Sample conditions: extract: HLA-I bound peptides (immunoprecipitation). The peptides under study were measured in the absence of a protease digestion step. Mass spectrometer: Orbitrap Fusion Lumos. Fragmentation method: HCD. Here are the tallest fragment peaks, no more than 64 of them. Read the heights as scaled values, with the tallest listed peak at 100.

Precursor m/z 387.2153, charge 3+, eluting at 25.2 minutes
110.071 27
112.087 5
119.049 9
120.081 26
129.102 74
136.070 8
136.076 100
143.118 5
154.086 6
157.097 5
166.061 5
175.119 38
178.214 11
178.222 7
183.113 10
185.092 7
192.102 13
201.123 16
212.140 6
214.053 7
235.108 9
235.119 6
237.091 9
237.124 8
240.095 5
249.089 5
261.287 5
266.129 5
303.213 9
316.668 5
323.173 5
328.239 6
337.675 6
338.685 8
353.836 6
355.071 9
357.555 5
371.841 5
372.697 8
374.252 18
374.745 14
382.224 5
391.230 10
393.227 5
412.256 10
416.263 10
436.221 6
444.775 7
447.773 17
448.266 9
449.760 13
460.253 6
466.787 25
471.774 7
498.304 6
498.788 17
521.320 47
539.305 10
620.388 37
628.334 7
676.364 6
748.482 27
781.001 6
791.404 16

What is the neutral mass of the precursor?
The neutral mass is 1158.624 Da, from (m/z − 1.00728) × 3.

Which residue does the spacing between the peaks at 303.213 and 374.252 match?
Here the gap is 71.039, a match for alanine (A) with its residue mass of 71.037.

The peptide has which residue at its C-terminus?
Arginine, written R.

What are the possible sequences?
YTM[Oxidation]KVFAKR
Probability correct: 99%

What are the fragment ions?
112.087 imm(R-17); 120.081 imm(F); 136.076 imm(Y); 175.119 y1; 237.124 a2; 249.089 TM[Oxidation] internal; 303.213 y2; 374.252 y3; 374.745 y6^2; 416.263 y7-64^2; 448.266 y7^2; 466.787 y8-64^2; 498.788 y8^2; 521.320 y4; 620.388 y5; 748.482 y6

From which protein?
Terminal uridylyltransferase 4 (TUT4, Q5TAX3), residues 1100 to 1108.